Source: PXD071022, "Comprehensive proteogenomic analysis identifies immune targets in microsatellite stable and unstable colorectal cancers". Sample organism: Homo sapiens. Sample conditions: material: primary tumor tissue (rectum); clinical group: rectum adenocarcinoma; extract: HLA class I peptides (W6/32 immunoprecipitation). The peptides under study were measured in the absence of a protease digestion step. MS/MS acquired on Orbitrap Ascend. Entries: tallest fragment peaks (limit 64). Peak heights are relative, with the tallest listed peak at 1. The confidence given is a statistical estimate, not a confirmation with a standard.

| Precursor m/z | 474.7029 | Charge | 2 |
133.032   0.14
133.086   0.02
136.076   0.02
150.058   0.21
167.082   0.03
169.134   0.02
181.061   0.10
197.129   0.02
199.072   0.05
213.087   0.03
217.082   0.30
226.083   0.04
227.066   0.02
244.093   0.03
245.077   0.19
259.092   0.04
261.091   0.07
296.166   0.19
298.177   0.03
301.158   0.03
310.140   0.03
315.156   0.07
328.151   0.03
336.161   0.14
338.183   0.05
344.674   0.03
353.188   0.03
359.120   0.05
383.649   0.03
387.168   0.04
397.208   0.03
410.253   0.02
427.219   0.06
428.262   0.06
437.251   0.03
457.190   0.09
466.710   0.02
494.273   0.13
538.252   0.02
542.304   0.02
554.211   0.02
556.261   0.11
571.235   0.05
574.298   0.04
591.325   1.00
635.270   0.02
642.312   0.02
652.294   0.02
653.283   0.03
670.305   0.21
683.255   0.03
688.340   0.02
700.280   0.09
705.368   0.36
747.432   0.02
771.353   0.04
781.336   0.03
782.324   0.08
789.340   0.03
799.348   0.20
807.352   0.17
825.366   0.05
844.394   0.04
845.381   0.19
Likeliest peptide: VPTEENEM
Estimated confidence: 0.95
PTMs: none | Formula: C38H61N9O17S | Calculated monoisotopic mass: 947.3906 Da | Precursor error: +0.7 ppm | Share of listed intensity explained: 27% | Order not shown by the fragments: V1-P2
Fragment ions: y1 at 150.058, a2 at 169.134, b2 at 197.129, y2-H2O at 261.091, b3 at 298.177, internal PTE-H2O at 310.140, internal PTE at 328.151, b4 at 427.219, internal PTEE at 457.190, b5-H2O at 538.252, b5 at 556.261, internal PTEEN at 571.235, a6 at 642.312, b6-H2O at 652.294, b6-NH3 at 653.283, b6 at 670.305, internal PTEENE at 700.280, a7 at 771.353, b7-H2O at 781.336, b7-NH3 at 782.324, b7 at 799.348
Probable co-eluting peptide: DENPGVRY (2+, m/z 475.22): b2 at 245.077, y2 at 338.183, b3 at 359.120, y3 at 437.251, y4 at 494.273, y5 at 591.325, y6 at 705.368